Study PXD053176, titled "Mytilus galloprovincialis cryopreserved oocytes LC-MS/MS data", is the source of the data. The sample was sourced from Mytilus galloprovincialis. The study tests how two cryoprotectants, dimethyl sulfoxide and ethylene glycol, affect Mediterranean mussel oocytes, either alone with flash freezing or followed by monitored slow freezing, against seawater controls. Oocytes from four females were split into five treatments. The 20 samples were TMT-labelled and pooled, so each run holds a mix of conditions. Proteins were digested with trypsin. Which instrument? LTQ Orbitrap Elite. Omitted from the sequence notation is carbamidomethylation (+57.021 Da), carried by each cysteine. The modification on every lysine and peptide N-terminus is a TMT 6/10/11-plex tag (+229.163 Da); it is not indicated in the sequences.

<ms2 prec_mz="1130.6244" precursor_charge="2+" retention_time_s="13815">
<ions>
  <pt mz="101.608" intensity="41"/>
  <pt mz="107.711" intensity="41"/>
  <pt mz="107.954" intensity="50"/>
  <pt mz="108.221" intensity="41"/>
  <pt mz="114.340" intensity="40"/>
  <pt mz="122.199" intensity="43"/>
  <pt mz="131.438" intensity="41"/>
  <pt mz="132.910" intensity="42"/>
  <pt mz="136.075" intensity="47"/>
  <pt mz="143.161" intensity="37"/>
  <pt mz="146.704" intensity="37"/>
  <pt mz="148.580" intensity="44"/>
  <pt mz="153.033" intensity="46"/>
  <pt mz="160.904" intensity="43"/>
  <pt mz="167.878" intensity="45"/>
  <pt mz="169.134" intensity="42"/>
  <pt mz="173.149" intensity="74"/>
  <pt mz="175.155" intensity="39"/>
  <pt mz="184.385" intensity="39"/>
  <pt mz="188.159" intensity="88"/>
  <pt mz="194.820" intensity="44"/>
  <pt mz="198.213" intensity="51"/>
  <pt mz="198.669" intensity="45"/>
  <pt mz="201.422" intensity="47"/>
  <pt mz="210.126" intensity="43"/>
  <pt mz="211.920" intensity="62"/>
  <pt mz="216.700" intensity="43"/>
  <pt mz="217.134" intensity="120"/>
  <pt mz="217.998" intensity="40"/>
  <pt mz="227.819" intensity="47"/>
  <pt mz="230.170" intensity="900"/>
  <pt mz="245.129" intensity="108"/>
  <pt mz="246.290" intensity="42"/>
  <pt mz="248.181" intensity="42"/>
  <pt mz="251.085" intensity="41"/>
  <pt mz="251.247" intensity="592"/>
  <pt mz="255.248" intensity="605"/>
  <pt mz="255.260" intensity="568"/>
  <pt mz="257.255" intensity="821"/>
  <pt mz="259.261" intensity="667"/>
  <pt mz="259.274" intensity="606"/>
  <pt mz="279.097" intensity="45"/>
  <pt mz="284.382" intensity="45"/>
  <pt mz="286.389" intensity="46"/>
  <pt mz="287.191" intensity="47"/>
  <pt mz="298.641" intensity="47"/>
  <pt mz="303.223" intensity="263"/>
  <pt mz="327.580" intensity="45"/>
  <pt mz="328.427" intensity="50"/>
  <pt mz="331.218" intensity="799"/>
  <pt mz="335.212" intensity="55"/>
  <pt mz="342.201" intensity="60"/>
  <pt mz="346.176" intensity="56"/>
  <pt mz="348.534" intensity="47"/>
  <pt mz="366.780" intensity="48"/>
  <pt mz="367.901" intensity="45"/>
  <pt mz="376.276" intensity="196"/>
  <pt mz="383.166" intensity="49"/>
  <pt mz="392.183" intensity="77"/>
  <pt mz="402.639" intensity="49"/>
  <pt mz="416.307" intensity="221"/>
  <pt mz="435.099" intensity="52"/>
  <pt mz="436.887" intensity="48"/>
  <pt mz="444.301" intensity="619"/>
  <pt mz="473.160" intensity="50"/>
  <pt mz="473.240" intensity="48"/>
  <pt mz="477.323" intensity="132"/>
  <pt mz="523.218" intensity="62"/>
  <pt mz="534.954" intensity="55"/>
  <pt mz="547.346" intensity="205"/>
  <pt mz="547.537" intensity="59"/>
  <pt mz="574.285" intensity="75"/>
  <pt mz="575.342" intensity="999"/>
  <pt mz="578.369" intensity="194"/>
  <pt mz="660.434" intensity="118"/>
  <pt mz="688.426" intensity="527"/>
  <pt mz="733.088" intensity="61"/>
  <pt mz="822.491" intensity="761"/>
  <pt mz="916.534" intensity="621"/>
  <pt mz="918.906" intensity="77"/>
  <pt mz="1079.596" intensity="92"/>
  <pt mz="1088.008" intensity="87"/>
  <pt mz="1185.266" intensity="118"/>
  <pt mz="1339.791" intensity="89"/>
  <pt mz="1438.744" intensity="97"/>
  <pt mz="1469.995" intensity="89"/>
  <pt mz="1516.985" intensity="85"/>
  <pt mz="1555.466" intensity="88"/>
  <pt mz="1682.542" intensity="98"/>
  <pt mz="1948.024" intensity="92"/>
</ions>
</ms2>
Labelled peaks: [(376.276, "y(1)"), (477.323, "y(2)"), (578.369, "y(3)"), (822.491, "y(5)"), (331.218, "b(1)"), (444.301, "b(2)"), (575.342, "b(3)"), (688.426, "b(4)"), (916.534, "b(6)"), (1079.596, "b(7)"), (1438.744, "b(10)"), (303.223, "a(1)"), (416.307, "a(2)"), (547.346, "a(3)"), (660.434, "a(4)"), (342.201, "int IID"), (346.176, "int PFT"), (392.183, "int IDY"), (473.240, "int MIID"), (523.218, "int DYLM"), (136.075, "Y immonium"), (230.170, "tag ion")]
First choice: TIMIIDYLMDPFTTK
Confidence in the match: very high
Competing matches: none found
Mods: only the fixed ones; Theoretical neutral mass: 2259.2300 Da; Error: +1.9 ppm; Explained intensity: 49%; From protein: Uncharacterized protein (MGAL_10B008643, A0A8B6CSX2); Protein positions: 430-444; Measured neutral mass: 2259.234 Da; Order taken from the database: I5-D6, L8-D10, P11-F12